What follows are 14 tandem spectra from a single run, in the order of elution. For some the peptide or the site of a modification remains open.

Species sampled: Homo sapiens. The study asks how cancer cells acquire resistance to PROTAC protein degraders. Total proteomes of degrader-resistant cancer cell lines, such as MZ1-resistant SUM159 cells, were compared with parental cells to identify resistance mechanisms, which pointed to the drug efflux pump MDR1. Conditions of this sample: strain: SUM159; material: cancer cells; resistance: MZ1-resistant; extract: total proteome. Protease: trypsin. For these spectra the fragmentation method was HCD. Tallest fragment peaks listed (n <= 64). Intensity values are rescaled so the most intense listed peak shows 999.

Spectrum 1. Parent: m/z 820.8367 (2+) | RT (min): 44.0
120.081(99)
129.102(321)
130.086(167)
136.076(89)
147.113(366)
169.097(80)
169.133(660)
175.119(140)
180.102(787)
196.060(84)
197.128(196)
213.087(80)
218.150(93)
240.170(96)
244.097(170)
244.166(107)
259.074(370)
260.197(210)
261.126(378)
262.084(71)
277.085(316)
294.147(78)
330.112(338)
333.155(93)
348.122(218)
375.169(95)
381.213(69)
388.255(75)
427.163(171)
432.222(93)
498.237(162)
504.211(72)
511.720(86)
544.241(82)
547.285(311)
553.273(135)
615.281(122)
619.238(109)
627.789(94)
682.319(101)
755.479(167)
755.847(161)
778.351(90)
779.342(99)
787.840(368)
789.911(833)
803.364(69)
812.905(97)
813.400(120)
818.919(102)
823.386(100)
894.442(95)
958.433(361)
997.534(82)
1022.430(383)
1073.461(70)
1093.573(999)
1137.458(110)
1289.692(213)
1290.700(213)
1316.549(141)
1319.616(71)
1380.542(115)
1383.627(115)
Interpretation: LM[Oxidation]NEDPMYSM[Dioxidation]YAK - leaning, 80%; or LM[Oxidation]NEDPM[Dioxidation]YSMYAK - doubtful, 5%
The fragments leave the site open.
Source protein: Signal transducing adapter molecule 1 (STAM, Q92783)
Peak annotations, assuming the first:
ion	m/z
y_1	147.113
y_2	218.150
y_3	381.213
y_4	544.241
y_8	1022.430
y_8^2	511.720
y_9	1137.458
y_11	1380.542
b_2	261.126
b_3	375.169
b_4	504.211
b_5	619.238
y_1-H2O	129.102
y_1-NH3	130.086
b_2-CH4SO	197.128
imm. Y	136.076

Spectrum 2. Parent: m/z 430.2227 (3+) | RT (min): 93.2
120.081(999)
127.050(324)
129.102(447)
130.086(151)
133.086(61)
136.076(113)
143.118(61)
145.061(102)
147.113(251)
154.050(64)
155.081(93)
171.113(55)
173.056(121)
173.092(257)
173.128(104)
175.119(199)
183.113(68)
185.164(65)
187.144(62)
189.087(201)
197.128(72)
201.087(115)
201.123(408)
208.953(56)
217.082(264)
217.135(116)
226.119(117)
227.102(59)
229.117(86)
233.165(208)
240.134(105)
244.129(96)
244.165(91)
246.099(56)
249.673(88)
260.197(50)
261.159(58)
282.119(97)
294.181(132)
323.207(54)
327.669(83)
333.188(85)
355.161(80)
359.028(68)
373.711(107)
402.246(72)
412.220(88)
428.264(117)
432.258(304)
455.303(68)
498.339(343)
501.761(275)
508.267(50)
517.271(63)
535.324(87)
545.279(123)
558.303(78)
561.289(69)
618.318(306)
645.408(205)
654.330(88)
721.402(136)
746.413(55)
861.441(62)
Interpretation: GDIGSHWLQFK at M+1 - confident, 99%
Modified residues: none | Molecular formula: C60H86N16O16 | Source protein: Up-regulator of cell proliferation (URGCP, Q8TCY9)
Peak annotations:
ion	m/z
y_1	147.113
y_2	294.181
y_4	535.324
y_5	721.402
y_8^2	501.761
y_9^2	558.303
b_2	173.056
y_1-H2O	129.102
y_1-NH3	130.086
a_2	145.061
int. GSH	282.119
imm. F	120.081

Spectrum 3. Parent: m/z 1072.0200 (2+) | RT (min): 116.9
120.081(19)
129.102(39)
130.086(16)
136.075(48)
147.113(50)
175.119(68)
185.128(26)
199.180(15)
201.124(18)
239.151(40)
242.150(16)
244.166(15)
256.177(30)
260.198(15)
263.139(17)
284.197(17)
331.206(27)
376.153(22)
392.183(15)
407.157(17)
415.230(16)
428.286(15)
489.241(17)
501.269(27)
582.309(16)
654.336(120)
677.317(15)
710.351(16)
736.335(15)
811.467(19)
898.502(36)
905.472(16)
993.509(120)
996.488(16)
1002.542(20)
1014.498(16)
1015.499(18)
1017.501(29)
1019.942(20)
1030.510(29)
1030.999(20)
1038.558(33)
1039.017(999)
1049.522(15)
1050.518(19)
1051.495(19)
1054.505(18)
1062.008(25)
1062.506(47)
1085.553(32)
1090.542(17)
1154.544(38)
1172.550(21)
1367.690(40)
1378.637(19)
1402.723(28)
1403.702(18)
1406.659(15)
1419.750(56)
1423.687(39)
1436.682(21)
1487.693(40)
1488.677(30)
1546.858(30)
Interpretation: VRWPDFNQEAYVGGTM[Oxidation]VR at M+2 - leaning, 80%
Peak annotations:
ion	m/z
y_1	175.119
y_13	1487.693
b_2	256.177
b_5	654.336
b_9	1172.550
b_11	1406.659
b_2-NH3	239.151
b_9-H2O	1154.544
prec-CH4SO^2	1039.017
prec-H2O^2	1062.008
prec-NH3^2	1062.506
imm. F	120.081
imm. Y	136.075

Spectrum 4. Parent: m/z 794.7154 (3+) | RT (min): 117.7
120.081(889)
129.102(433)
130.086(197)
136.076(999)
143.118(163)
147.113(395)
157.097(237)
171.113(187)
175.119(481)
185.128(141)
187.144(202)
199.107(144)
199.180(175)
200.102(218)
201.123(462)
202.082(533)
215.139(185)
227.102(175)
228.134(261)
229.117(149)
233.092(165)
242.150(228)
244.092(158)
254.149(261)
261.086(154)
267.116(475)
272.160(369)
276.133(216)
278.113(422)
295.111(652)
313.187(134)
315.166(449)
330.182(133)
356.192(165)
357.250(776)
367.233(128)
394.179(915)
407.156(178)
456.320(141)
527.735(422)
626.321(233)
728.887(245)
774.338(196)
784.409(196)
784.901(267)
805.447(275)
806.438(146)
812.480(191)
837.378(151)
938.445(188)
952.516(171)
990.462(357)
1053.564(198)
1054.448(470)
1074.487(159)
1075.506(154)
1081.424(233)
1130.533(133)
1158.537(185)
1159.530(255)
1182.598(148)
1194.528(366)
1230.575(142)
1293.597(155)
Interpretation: QWHSQSALFQIPEYSM[Oxidation]GQAR at M+2 - doubtful, 35%
Peak annotations:
ion	m/z
y_1	175.119
y_9	1054.448
y_9^2	527.735
b_8	938.445
y_9-CH4SO	990.462
imm. F	120.081
imm. Y	136.076

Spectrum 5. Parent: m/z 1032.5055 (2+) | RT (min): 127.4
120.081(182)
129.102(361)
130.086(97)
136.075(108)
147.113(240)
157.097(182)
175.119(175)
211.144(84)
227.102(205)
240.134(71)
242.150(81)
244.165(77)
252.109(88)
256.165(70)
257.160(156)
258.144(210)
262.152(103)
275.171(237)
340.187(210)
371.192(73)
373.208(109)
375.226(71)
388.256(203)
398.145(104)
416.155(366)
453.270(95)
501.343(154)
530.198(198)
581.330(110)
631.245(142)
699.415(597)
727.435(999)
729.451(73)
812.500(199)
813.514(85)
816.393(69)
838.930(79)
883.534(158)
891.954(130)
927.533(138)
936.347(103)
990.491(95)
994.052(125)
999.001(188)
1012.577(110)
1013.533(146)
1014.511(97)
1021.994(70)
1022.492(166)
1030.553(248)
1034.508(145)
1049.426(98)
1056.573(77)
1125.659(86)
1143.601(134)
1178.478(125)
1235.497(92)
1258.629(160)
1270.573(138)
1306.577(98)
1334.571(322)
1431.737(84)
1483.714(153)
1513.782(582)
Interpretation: DYHNTSM[Oxidation]ALEGVPELLQK at M+3 - confident, 99%
Modified residues: oxidation on M7 | Molecular formula: C89H141N23O31S | Source protein: Ankyrin repeat domain-containing protein 13A (ANKRD13A, Q8IZ07)
Peak annotations:
ion	m/z
y_1	147.113
y_2	275.171
y_3	388.256
y_4	501.343
y_6	727.435
y_8	883.534
y_9	1012.577
y_10	1125.659
y_16^2	891.954
b_3	416.155
b_4	530.198
b_5	631.245
b_8	936.347
b_9	1049.426
b_10	1178.478
b_11	1235.497
b_12	1334.571
y_1-H2O	129.102
y_1-NH3	130.086
y_2-H2O	257.160
y_2-NH3	258.144
y_14-H2O	1513.782
b_3-H2O	398.145
b_12-CH4SO	1270.573
a_12	1306.577
prec-CH4SO^2	999.001
prec-H2O^2	1021.994
prec-NH3^2	1022.492
int. GV	157.097
int. PE	227.102
int. LQ	242.150
int. HN	252.109
int. PEL	340.187
int. ALEG	371.192
int. PELL	453.270
int. PELLQ	581.330
imm. Y	136.075

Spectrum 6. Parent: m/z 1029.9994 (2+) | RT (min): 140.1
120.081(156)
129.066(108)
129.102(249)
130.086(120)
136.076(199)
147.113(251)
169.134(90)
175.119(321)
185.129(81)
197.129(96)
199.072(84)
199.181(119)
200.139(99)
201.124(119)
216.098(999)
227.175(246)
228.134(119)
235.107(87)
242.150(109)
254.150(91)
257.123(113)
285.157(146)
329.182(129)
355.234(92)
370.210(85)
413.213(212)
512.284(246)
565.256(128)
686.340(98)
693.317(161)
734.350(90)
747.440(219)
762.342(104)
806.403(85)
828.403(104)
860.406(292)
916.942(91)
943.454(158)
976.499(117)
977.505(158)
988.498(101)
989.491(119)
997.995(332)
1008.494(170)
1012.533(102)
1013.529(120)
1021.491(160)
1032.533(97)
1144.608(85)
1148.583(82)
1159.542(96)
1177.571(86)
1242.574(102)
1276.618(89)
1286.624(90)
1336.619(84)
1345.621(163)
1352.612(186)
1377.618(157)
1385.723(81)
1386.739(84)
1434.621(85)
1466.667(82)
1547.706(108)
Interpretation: [Carbamyl]-LQQVLQM[Oxidation]ESHIQSTSDR - fairly confident, 85%
Modified residues: carbamylation on the N-terminus and oxidation on M7 | Molecular formula: C83H139N27O32S | Source protein: Importin subunit beta-1 (KPNB1, Q14974)
Peak annotations:
ion	m/z
y_1	175.119
y_5	565.256
y_6	693.317
y_7	806.403
y_8	943.454
y_10	1159.542
y_12	1434.621
y_13	1547.706
b_2	285.157
b_3	413.213
b_4	512.284
y_11-CH4SO	1242.574
a_1	129.102
prec-CH4SO^2	997.995
prec-NH3^2	1021.491
int. IQS	329.182

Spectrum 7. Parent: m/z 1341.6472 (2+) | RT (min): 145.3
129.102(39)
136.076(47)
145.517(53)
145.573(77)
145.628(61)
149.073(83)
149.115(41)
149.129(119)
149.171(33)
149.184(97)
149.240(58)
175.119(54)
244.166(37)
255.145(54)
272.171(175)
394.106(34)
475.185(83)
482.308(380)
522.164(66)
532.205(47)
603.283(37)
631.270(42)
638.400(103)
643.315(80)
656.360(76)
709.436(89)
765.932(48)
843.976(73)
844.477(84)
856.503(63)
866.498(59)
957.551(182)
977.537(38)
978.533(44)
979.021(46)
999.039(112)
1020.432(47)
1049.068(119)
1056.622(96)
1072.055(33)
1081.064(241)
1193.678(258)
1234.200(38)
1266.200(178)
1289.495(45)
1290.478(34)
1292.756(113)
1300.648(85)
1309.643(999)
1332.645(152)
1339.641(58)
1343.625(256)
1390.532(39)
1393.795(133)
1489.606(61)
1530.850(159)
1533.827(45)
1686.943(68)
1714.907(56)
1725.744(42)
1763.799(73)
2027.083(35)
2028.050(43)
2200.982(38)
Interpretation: C[Pyro-carbamidomethyl]SYQPTM[Oxidation]EGVHTVHVTFAGVPIPR - leaning, 70%
Peak annotations:
ion	m/z
y_1	175.119
y_2	272.171
y_4	482.308
y_6	638.400
y_7	709.436
y_8	856.503
y_9	957.551
y_10	1056.622
y_11	1193.678
y_12	1292.756
y_13	1393.795
y_14	1530.850
y_14^2	765.932
y_16	1686.943
y_16^2	843.976
y_20^2	1081.064
b_3	394.106
b_4	522.164
b_11	1289.495
b_12	1390.532
b_13	1489.606
b_15	1725.744
b_20	2200.982
y_2-NH3	255.145
y_20-CH4SO^2	1049.068
y_20-H2O^2	1072.055
prec-CH4SO^2	1309.643
prec-H2O^2	1332.645
int. PTM[Oxidation]E	475.185
int. PTM[Oxidation]EG	532.205
imm. Y	136.076
y_16^2 iso1	844.477

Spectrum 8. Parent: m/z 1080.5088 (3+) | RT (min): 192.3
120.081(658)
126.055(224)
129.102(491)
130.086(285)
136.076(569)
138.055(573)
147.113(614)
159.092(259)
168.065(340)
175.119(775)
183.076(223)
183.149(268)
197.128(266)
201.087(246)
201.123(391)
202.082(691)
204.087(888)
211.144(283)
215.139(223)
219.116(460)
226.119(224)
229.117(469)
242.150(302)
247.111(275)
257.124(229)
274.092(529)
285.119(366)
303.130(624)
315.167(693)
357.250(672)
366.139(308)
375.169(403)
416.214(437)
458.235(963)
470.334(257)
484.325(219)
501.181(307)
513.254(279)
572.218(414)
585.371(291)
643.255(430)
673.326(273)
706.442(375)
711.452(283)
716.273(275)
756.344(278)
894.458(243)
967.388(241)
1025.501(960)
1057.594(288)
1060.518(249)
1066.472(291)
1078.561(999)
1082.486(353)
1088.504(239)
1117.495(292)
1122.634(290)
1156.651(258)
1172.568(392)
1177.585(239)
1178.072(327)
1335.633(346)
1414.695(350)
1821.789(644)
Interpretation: VGDTNDNPPM[Oxidation]FGQSVVEVYFPENNIPGER at M+2 - tentative, 55%
Peak annotations:
ion	m/z
y_1	175.119
y_4	458.235
y_9	1025.501
y_9^2	513.254
y_10	1172.568
y_11	1335.633
a_2	129.102
int. QSV	315.167
imm. F	120.081
imm. Y	136.076

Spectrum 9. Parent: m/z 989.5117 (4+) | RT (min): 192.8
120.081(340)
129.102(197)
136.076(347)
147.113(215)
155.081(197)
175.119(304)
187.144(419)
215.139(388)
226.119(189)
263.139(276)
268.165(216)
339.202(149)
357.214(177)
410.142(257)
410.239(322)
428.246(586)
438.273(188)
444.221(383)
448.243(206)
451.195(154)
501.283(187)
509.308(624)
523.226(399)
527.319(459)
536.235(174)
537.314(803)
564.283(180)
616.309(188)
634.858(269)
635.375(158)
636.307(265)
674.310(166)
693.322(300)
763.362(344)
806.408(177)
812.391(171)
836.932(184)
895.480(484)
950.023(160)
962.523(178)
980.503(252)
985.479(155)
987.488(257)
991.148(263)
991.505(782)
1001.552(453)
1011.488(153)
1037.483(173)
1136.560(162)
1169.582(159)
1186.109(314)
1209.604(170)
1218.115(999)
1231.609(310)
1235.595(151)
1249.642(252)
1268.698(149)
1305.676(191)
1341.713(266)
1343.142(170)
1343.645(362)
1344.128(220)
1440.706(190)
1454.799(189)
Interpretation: RFLELGKEEDFHPELESLDGDLDPGLPSTEDVILK at M+2 - tentative, 60%
Peak annotations:
ion	m/z
y_1	147.113
y_3^2	187.144
y_9	1001.552
y_9^2	501.283
y_12	1268.698
y_12^2	634.858
y_31^3	1136.560
b_16^2	985.479
b_23^2	1343.142
y_1-H2O	129.102
y_22-NH3^2	1169.582
y_23-NH3^2	1218.115
int. PGL	268.165
imm. F	120.081
b_23^2 iso1	1343.645

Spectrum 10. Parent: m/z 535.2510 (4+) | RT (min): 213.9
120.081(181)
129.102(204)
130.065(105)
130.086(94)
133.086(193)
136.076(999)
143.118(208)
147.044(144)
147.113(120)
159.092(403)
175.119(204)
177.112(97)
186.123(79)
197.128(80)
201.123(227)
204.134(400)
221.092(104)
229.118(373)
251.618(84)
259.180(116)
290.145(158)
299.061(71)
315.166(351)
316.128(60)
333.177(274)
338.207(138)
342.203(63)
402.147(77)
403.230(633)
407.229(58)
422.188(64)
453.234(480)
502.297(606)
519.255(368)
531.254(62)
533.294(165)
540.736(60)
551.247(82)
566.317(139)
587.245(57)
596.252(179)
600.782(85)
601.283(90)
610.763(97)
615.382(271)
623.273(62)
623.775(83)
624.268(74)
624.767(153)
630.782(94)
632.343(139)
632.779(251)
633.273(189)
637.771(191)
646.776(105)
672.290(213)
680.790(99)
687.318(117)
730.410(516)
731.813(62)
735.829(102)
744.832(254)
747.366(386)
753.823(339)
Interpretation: no peptide assigned

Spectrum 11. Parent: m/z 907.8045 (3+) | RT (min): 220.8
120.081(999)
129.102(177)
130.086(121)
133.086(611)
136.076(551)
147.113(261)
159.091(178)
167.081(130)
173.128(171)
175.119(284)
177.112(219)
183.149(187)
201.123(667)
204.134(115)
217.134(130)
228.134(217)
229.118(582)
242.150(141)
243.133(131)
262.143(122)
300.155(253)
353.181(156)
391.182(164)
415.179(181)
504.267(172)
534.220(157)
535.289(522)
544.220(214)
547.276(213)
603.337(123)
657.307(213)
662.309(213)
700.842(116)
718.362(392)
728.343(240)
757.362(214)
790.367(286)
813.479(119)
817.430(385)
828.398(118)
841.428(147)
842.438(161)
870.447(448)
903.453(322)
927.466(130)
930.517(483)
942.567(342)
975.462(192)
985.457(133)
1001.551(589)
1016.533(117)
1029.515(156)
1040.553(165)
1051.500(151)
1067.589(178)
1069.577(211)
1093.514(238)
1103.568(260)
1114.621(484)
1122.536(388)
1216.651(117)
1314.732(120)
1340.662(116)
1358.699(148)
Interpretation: not identified

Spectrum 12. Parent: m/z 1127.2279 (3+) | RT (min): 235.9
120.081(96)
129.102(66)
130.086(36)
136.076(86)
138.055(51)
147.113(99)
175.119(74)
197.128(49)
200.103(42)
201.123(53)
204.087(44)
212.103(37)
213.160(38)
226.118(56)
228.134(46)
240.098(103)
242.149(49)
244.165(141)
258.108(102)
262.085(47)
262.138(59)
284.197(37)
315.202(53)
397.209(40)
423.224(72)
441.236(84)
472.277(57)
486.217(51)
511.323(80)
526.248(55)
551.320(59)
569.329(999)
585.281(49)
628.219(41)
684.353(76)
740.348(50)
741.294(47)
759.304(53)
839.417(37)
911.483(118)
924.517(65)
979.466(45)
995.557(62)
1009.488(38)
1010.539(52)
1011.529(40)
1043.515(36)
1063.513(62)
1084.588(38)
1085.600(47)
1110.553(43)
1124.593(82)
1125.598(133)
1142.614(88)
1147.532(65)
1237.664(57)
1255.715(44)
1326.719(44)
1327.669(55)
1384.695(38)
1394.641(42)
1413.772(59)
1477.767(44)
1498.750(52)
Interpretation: EQEGSDLGPQEQLEQVLNM[Oxidation]LNVNLDPPLDK at M+1 - fairly confident, 85%
Modified residues: oxidation on M19 | Molecular formula: C143H232N38O54S | Source protein: Sacsin (SACS, Q9NZJ4)
Peak annotations:
ion	m/z
y_1	147.113
y_2	262.138
y_4	472.277
y_5	569.329
y_6	684.353
y_8	911.483
y_9	1010.539
y_10	1124.593
y_11	1237.664
y_12	1384.695
y_13	1498.750
b_2	258.108
b_7	759.304
y_1-H2O	129.102
y_1-NH3	130.086
y_5-H2O	551.320
b_2-H2O	240.098
b_6-H2O	628.219
b_7-H2O	741.294
int. VL	213.160
int. PQ	226.118
int. QV	228.134
int. QL	242.149
int. NM[Oxidation]	262.085
int. LDPP	423.224
y_10 iso1	1125.598

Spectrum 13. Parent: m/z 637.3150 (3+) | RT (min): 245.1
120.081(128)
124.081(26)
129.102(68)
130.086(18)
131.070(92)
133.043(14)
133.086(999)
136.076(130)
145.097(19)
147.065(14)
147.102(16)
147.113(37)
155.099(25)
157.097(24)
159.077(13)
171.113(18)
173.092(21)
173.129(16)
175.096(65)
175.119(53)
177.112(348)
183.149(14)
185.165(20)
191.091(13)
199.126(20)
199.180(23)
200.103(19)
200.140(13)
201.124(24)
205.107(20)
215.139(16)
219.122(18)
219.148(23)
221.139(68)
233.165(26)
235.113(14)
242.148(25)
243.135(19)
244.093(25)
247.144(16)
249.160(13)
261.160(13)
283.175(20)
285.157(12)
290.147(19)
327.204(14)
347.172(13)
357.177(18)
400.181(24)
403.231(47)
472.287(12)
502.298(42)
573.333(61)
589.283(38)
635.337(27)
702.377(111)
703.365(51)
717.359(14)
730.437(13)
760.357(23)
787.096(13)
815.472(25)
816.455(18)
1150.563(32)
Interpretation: [Carbamyl]-LQDFNVGDYIEAVLDR - fairly confident, 90%
Modified residues: carbamylation on the N-terminus | Molecular formula: C84H128N22O29 | Source protein: Glycogen phosphorylase, brain form (PYGB, P11216)
Peak annotations:
ion	m/z
y_1	175.119
y_2	290.147
y_3	403.231
y_4	502.298
y_5	573.333
y_6	702.377
y_7	815.472
y_10	1150.563
b_1	157.097
b_2	285.157
b_3	400.181
b_6	760.357
a_1	129.102
imm. F	120.081
imm. Y	136.076

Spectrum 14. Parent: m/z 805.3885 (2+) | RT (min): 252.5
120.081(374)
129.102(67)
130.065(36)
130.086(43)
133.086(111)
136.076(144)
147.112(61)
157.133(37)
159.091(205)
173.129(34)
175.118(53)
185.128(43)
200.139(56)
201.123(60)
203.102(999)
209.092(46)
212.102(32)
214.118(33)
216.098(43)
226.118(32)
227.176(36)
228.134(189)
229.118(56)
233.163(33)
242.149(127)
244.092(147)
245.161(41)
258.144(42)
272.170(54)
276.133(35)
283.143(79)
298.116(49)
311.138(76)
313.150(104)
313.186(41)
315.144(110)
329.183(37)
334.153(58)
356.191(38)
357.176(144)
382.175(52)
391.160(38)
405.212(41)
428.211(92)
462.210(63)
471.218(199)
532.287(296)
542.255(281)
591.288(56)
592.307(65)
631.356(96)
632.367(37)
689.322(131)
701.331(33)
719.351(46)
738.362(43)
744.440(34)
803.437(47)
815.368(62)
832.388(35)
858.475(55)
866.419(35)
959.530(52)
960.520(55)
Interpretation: [Carbamyl]-ALQDAFSGLFWQPS - tentative, 40%
Peak annotations:
ion	m/z
y_2	203.102
b_2	228.134
b_3	356.191
b_4	471.218
b_5	542.255
b_6	689.322
y_3-H2O	313.150
b_8-H2O	815.368
a_2	200.139
int. QD-CO	216.098
int. QP	226.118
int. LQ	242.149
int. QD	244.092
int. SGL	258.144
int. WQ	315.144
int. FW	334.153
int. LQD	357.176
int. FSGL	405.212
int. LQDA	428.211
int. FWQ	462.210
imm. F	120.081
imm. W	159.091